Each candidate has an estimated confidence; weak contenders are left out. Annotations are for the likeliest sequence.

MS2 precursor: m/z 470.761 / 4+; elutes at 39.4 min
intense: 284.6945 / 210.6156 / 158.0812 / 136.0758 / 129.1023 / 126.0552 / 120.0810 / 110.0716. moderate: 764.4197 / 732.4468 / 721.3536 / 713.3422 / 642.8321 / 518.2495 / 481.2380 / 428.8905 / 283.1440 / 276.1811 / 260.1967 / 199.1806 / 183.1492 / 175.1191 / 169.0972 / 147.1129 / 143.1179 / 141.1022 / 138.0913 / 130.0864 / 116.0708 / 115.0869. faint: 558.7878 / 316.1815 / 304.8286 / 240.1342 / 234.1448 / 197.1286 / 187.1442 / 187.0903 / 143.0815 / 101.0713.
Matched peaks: 110.0716 is immonium H; 120.0810 is immonium F; 129.1023 is b2++; 130.0864 is y1-NH3; 147.1129 is y1; 234.1448 is y2; 316.1815 is y5++; 428.8905 is y12+++; 558.7878 is y10++; 642.8321 is y12++
Likeliest peptide: KKEPIPAVDGVDFHISK - fairly high
Modifications: none | Formula: C86H138N22O25 | Calculated mass: 1879.0203 Da | Explained intensity: 36% | Taxon: Bacillus subtilis | Observed mass: 1879.015 Da | Order not fixed by the main ion series: E3-I5, P6-A7, V8-D12, F13-I15

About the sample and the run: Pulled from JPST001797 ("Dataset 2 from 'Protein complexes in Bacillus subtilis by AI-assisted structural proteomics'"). Biological source: Bacillus subtilis subsp. subtilis str. 168. The sample: strain: 168; material: cell debris (insoluble fraction); treatment: in-cell crosslinking with DSSO; fraction: SCX 15-16. Digested with trypsin. The instrument used was Q Exactive HF.